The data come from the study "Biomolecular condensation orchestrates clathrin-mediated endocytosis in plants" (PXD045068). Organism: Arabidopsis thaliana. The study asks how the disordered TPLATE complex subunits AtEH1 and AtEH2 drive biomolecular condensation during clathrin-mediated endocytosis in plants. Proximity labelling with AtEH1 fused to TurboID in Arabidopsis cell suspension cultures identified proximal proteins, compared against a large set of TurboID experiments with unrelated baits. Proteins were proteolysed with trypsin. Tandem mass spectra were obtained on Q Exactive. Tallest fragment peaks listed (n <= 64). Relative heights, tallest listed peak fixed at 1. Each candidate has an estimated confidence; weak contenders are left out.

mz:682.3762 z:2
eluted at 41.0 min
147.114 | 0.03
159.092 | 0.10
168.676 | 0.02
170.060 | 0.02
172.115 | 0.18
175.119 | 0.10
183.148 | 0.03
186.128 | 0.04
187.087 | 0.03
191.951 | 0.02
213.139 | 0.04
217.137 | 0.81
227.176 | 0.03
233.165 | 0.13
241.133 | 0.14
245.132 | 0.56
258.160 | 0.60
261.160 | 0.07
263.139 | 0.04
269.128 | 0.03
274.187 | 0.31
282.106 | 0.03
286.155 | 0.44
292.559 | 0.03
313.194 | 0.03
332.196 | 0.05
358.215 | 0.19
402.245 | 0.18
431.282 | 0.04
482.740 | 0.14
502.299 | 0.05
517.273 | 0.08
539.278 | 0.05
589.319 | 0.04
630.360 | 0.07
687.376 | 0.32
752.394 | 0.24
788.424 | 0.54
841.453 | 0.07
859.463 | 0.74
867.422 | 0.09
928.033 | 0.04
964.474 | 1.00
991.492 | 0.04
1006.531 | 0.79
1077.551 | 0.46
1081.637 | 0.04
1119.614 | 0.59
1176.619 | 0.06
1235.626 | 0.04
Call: MILFATGLDNIR
Confidence in the match: very strong
Formula: C61H102N16O17S
Order not shown by the fragments: M1-I2, N10-I11
Identified fragments: 217.14: a2; 1006.53: y9; 859.46: y8; 1119.61: y10; 245.13: b2; 788.42: y7; 687.38: y6; 358.22: b3; 402.25: y3; 233.17: int. LF-CO; 175.12: y1; 517.27: y4; 261.16: int. LF; 841.45: y8-H2O; 630.36: y5; 332.20: int. LFA; 227.18: int. IL